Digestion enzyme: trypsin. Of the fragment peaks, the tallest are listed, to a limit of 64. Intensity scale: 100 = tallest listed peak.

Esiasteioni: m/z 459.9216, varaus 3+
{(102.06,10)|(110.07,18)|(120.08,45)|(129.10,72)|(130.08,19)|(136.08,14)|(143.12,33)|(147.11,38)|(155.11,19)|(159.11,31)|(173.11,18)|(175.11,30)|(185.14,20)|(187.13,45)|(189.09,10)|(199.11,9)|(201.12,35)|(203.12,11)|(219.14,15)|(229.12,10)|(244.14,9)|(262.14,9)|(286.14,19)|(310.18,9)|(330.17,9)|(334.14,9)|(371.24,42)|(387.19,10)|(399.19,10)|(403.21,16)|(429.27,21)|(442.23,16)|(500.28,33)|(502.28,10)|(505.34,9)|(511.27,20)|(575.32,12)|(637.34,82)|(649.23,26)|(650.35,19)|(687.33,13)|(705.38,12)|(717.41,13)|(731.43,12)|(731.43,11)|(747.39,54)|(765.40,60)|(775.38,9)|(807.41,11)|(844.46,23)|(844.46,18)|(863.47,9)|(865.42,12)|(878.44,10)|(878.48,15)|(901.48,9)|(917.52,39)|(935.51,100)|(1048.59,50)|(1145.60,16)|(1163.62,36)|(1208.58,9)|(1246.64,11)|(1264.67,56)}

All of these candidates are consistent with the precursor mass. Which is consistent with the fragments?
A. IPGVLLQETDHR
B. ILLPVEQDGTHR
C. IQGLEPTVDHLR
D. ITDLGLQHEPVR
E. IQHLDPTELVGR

Answer: D
Matched b and y ions stand at 1 for A, 1 for B, 1 for C, 9 for D and 3 for E.

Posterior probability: 99%
Marked peaks: 935.51 -> y8, 637.34 -> y5, 765.40 -> y6, 1264.67 -> y11, 747.39 -> y6-H2O, 1048.59 -> y9, 371.24 -> y3, 1163.62 -> y10, 500.28 -> y4, 286.14 -> int DLG, 110.07 -> H immonium, 1145.60 -> y10-H2O, 1246.64 -> y11-H2O, 387.19 -> int TDLG, 330.17 -> b3